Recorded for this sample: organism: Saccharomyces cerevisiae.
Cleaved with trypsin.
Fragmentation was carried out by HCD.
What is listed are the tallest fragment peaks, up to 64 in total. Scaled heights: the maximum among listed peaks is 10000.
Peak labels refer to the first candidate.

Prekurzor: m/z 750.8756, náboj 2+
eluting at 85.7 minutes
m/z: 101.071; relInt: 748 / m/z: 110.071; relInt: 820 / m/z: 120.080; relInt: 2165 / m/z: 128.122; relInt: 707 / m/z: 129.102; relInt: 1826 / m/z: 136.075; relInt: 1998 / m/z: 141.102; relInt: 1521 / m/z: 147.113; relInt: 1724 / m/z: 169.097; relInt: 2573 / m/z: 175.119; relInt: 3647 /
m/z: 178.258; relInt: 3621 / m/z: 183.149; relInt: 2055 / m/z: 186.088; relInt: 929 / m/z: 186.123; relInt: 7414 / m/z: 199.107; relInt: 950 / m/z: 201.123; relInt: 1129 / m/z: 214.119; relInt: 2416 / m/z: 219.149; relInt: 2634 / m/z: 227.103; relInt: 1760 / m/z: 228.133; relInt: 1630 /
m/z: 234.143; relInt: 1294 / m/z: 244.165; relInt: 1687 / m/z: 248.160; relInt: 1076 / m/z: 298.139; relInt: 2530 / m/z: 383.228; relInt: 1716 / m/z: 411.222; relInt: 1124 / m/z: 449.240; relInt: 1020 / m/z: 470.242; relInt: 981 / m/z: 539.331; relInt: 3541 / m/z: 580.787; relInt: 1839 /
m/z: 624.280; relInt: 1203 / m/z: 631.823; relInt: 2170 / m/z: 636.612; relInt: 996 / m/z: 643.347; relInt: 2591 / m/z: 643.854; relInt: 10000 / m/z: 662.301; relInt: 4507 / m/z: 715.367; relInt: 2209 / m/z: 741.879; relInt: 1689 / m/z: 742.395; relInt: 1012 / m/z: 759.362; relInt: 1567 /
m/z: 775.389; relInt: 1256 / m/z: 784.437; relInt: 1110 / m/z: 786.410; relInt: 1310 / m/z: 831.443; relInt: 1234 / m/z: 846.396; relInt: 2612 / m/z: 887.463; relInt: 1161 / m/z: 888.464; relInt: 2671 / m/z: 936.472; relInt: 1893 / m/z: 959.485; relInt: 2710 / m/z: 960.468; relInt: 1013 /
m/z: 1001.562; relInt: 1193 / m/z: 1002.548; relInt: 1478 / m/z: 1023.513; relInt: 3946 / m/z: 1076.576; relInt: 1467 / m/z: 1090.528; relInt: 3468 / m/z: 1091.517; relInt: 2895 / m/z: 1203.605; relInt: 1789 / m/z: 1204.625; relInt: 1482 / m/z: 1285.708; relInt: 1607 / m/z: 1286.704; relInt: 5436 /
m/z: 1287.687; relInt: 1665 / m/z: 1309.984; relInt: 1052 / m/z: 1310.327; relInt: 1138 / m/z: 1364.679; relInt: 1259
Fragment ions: 1090.528 b10, 959.485 y8, 846.396 y7, 169.097 b2, 298.139 b3, 715.367 y12++, 136.075 Y immonium, 129.102 y1-H2O, 1203.605 y10, 147.113 y1, 383.228 a4, 741.879 precursor-H2O++, 759.362 y6, 141.102 a2, 411.222 b4, 248.160 y2, 101.071 Q immonium
Suggested sequence: APEIMLSYQGYTK
Est. probability: 0.99
Modifications: none
Molecular formula: C68H105N15O21S
Theoretical neutral mass: 1499.7330 Da
Intensity explained: 25%
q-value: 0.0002
Observed mass: 1499.737 Da
Residues whose order the peaks leave open: Y8-G10